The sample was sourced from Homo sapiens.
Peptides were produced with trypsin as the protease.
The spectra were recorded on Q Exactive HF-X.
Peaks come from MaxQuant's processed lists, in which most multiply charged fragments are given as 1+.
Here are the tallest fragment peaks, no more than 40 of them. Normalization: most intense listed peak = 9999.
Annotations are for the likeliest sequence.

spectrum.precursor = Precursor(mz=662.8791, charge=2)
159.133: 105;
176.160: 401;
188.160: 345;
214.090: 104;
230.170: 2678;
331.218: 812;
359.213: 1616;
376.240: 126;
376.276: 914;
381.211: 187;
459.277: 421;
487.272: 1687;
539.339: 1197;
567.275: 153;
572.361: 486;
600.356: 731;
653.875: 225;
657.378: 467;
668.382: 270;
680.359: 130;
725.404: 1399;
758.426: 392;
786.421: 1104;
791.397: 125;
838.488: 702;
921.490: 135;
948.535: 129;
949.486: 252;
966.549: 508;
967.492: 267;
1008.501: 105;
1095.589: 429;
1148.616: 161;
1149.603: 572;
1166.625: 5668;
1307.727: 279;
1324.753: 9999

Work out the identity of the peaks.
1324.75 (p), 230.17 (intact tag), 487.27 (b2), 359.21 (b1), 725.40 (y4), 539.34 (y2), 786.42 (b5), 376.28 (y1), 331.22 (a1), 600.36 (b3), 838.49 (y5), 966.55 (y6), 572.36 (a3), 657.38 (b4), 459.28 (a2), 758.43 (a5), 668.38 (y3), 949.49 (b6), 653.88 (p-H2O^2), 921.49 (a6), 948.54 (y6-H2O)

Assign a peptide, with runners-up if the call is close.
[TMT6plex]-EQLGEYK[TMT6plex], 0.99